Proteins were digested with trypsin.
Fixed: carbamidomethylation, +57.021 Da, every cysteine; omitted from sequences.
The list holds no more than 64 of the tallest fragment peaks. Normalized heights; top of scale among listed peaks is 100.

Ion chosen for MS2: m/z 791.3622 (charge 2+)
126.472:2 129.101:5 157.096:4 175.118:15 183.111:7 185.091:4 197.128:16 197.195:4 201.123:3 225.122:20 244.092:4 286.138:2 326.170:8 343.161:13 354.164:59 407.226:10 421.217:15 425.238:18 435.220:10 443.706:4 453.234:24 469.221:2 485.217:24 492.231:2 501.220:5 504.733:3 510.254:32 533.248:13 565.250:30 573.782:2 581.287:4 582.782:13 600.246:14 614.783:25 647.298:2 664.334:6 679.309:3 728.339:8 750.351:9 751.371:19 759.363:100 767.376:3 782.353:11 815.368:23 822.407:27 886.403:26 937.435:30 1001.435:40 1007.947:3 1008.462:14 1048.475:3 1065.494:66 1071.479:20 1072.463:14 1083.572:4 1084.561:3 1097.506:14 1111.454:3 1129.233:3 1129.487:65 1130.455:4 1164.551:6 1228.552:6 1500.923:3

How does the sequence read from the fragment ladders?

Taking the precursor at m/z 791.3622 with its charge of 2+, we get a neutral mass of 1580.710 Da.

Stepping through the y ions from the C-terminus, beginning from water plus a proton (19.018):
y1 175.118: +156.100 = R
y3 485.217: +310.099 = perhaps M(+15.99) + Y (order unknown)
y4 600.246: +115.029 = D
y5 728.339: +128.093 = K
y6 815.368: +87.029 = S
y7 886.403: +71.035 = A
y8 1001.435: +115.032 = D
y9 1072.463: +71.028 = A
y10 1129.487: +57.024 = G
y11 1228.552: +99.065 = V
MH+ - last y ion: 353.17 = an open gap

b series (read from the N-terminus; start 1.007, a proton):
b? 225.122: +224.115 = an open gap
b? 354.164: +129.042 = E
b? 453.234: +99.070 = V
b? 510.254: +57.020 = G
b? 581.287: +71.033 = A
b? 1097.506: +516.219 = an open gap
The whole peptide (MH+ - H2O) lies 466.20 above the last b ion, matching an open gap

These steps get as far as [gap 224.115]EVGADASKD[gap 310.099]R, leaving the gaps open.

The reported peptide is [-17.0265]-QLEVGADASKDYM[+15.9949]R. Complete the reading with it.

224.115: [-17.0265]-QL, 224.116 by calculation
310.099: YM[+15.9949], 310.099 by calculation
Whole peptide: calculated 1580.714 Da, measured 1580.710.

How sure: 0.99
Peak annotations:
- int VG-CO, 129.101
- int VG, 157.096
- y1, 175.118
- a2, 197.128
- b2, 225.122
- int GAD, 244.092
- int EVG, 286.138
- a3, 326.170
- int VGAD, 343.161
- b3, 354.164
- y3-CH4SO, 421.217
- a4, 425.238
- b4-H2O, 435.220
- y7++, 443.706
- b4, 453.234
- y8-CH4SO++, 469.221
- y3, 485.217
- y8++, 501.220
- b5, 510.254
- y10-CH4SO++, 533.248
- y10++, 565.250
- b6, 581.287
- y11-CH4SO++, 582.782
- y4, 600.246
- y11++, 614.783
- y5-CH4SO, 664.334
- y12++, 679.309
- y5, 728.339
- y6-CH4SO, 751.371
- p-CH4SO++, 759.363
- p-H2O++, 782.353
- y6, 815.368
- y7-CH4SO, 822.407
- y7, 886.403
- y8-CH4SO, 937.435
- y8, 1001.435
- y10-CH4SO, 1065.494
- y9, 1072.463
- b11, 1097.506
- y10, 1129.487
- y11, 1228.552